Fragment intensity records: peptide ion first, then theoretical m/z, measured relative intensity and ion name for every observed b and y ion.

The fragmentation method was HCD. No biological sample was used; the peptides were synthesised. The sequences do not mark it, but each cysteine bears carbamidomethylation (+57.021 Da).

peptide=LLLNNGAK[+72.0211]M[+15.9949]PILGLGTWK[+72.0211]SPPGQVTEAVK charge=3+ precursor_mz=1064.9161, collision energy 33
147.1128|16 = y1
227.1754|10 = b2
513.2849|30 = y10^2+
547.3086|7 = y5
831.4570|6 = y8
928.5098|19 = y9
1025.5626|100 = y10
1043.5554|14 = b9
1112.5946|47 = y11
1312.7107|14 = y12

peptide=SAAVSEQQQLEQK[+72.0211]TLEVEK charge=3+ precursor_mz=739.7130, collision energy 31
147.1128|78 = y1
230.1135|100 = b3
276.1554|32 = y2
309.1789|24 = y5^2+
329.1819|44 = b4
359.7027|2 = y6^2+
375.2238|48 = y3
416.2140|7 = b5
504.2664|50 = y4
523.7900|1 = y8^2+
588.3113|7 = y9^2+
617.3505|19 = y5
673.3151|2 = b7
718.3981|79 = y6
750.3704|6 = b13^2+
801.3737|13 = b8
901.4625|9 = y14^2+
918.5142|53 = y7
929.4323|28 = b9
994.5128|6 = y16^2+
1042.5164|6 = b10
1046.5729|24 = y8
1171.5590|7 = b11
1175.6154|19 = y9
1299.6176|9 = b12
1544.8167|3 = y12

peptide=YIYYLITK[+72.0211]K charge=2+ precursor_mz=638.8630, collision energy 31
147.1128|14 = y1
277.1547|83 = b2
347.2289|41 = y2
440.2180|46 = b3
448.2766|66 = y3
561.3607|39 = y4
603.2813|6 = b4
674.4447|58 = y5
716.3654|3 = b5
829.4495|1 = b6
837.5081|50 = y6
1000.5714|100 = y7
1113.6554|4 = y8

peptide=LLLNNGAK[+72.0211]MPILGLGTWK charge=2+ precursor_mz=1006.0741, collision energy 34
147.1128|7 = y1
227.1754|47 = b2
333.1921|13 = y2
340.2595|5 = b3
434.2398|7 = y3
454.3024|2 = b4
491.2613|28 = y4
492.7975|1 = y9^2+
568.3453|2 = b5
604.3453|13 = y5
625.3668|1 = b6
661.3668|47 = y6
696.4039|2 = b7
722.4050|1 = y13^2+
774.4509|38 = y7
887.5349|4 = y8
896.5200|2 = b8
984.5877|100 = y9
1027.5604|1 = b9
1115.6282|42 = y10
1315.7443|27 = y11
1386.7814|9 = y12
1443.8029|11 = y13
1557.8457|5 = y14
1671.8887|5 = y15
1784.9728|1 = y16